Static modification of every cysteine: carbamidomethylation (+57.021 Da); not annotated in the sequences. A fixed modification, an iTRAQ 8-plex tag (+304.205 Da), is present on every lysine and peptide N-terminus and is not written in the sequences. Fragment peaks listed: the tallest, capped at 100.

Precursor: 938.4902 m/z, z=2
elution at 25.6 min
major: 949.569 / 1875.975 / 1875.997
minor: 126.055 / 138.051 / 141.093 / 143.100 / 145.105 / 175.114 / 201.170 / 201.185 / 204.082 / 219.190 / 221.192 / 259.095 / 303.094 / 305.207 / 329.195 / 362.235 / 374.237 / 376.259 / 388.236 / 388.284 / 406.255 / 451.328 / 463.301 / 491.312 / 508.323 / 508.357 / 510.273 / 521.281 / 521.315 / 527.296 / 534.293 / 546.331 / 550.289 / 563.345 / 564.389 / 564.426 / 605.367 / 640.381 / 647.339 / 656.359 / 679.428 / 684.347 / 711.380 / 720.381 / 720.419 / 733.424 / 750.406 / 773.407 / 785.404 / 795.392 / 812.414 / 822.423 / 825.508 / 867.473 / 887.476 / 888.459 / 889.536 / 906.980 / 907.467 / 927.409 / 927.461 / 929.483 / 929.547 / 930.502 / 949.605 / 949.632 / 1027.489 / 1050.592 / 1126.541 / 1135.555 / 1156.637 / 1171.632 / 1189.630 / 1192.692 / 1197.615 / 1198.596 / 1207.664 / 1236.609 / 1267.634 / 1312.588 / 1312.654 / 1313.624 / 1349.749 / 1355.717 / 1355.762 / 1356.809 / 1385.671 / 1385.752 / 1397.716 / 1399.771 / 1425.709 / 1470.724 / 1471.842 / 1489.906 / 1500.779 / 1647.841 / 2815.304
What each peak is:
m/z 329.195: y3+
m/z 527.296: y5+
m/z 640.381: y6+
m/z 949.569: y9+
m/z 1192.692: y11+
m/z 1355.717: y12+
m/z 406.255: b1+
m/z 521.281: b2+
m/z 684.347: b3+
m/z 812.414: b4+
m/z 1349.749: b9+
m/z 510.273: y5-NH3+
m/z 795.392: b4-NH3+
m/z 656.359: a3+
Leading candidate: TDYQDPIVLPTGPR
Confidence: near certain, 99%
PTMs: only the fixed ones; Elemental formula: C77[13C]7H134N21[15N]O26; Calculated monoisotopic mass: 1875.0045 Da; Error: -20.6 ppm; Matched intensity: 16%; Bond coverage: 8 of 13; Order not fixed by the main ion series: P6-V8, P10-T11, G12-R14

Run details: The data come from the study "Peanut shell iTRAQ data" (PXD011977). In terms of species, the sample is from Arachis hypogaea. Sample conditions: run type: fraction series; material: shell; extract: high-pH reversed-phase peptide fraction; itraq channels: mixed treatment conditions. Proteolysis: trypsin. Instrument | TripleTOF 5600.